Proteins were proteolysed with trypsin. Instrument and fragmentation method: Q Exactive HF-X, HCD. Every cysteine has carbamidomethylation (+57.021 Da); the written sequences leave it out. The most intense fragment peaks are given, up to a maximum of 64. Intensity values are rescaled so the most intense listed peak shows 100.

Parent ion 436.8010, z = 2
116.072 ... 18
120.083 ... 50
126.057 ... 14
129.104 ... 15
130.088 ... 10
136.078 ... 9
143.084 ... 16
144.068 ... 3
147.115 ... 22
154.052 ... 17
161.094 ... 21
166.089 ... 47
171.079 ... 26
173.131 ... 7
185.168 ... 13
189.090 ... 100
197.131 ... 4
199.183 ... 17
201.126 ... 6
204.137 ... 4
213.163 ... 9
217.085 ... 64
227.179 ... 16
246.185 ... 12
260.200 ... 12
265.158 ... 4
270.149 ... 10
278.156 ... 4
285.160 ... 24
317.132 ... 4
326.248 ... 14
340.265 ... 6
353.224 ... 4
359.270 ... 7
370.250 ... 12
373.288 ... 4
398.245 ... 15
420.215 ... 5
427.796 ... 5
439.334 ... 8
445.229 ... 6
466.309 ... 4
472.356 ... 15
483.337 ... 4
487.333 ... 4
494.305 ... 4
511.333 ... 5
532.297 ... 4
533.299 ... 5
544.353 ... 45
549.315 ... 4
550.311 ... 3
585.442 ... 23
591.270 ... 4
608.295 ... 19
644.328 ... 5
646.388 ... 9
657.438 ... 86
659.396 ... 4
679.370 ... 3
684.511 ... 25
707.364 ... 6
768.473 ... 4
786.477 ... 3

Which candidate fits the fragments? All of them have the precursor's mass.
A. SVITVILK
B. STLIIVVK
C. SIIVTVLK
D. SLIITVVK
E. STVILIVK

Pick E, STVILIVK. Series b and y, matched ions: 4 for A, 4 for B, 4 for C, 3 for D and 7 for E.

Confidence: almost certain, 99%
Explained peaks: y1-H2O (129.104); y1-NH3 (130.088); y1 (147.115); a2 (161.094); b2-H2O (171.079); b2 (189.090); y2 (246.185); b3-H2O (270.149); internal VIL (326.248); internal ILI (340.265); y3 (359.270); precursor-H2O++ (427.796); internal VILI (439.334); y4 (472.356); y5 (585.442); y6 (684.511)
Further peaks fit a co-eluting peptide: SELGNLLK [z=2] - b2 (217.085); y2 (260.200); y3 (373.288); y4 (487.333); y5 (544.353); y6 (657.438)